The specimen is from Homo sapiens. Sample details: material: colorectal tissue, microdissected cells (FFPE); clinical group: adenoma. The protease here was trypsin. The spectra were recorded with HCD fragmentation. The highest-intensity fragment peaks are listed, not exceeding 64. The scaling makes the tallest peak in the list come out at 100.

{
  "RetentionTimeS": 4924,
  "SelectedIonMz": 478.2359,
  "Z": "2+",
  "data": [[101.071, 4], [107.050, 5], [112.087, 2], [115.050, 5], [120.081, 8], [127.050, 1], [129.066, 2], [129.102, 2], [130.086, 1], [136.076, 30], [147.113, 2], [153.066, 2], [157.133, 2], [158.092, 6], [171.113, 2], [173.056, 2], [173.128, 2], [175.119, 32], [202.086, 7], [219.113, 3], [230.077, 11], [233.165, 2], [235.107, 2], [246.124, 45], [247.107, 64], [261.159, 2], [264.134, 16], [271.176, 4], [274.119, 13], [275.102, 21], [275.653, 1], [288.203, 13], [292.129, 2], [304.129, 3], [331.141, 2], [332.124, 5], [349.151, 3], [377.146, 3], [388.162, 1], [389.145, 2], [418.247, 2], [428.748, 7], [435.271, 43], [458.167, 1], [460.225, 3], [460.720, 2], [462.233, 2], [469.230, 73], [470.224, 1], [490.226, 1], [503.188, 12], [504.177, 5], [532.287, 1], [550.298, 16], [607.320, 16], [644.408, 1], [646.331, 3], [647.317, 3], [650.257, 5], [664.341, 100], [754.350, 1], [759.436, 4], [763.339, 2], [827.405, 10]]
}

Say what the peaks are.
175.12 [y1] | 288.20 [y2] | 435.27 [y3] | 550.30 [y4] | 275.65 [y4^2] | 607.32 [y5] | 664.34 [y6] | 827.41 [y7] | 292.13 [b2] | 349.15 [b3] | 158.09 [y1-NH3] | 271.18 [y2-NH3] | 418.25 [y3-NH3] | 532.29 [y4-H2O] | 646.33 [y6-H2O] | 647.32 [y6-NH3] | 274.12 [b2-H2O] | 275.10 [b2-NH3] | 331.14 [b3-H2O] | 332.12 [b3-NH3] | 388.16 [b4-H2O] | 389.15 [b4-NH3] | 503.19 [b5-H2O] | 504.18 [b5-NH3] | 650.26 [b6-H2O] | 763.34 [b7-H2O] | 101.07 [a1] | 264.13 [a2] | 469.23 [precursor-H2O^2] | 115.05 [internal-GG] | 173.06 [internal-GD] | 230.08 [internal-GGD] | 233.17 [internal-FL-CO] | 261.16 [internal-FL] | 377.15 [internal-GGDF] | 112.09 [immonium R-NH3] | 120.08 [immonium F] | 136.08 [immonium Y]

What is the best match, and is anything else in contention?
QYGGDFLR
How sure: 99%

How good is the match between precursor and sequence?
The m/z calculates to 478.2352, so the error is +1.4 ppm.

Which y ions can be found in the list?
y1, y2, y3, y4, y5, y6 and y7.

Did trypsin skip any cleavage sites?
Missed cleavages: none.

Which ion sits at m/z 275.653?
Assignment for m/z 275.653: y4^2, i.e. the last 4 residues (DFLR), charge 2+.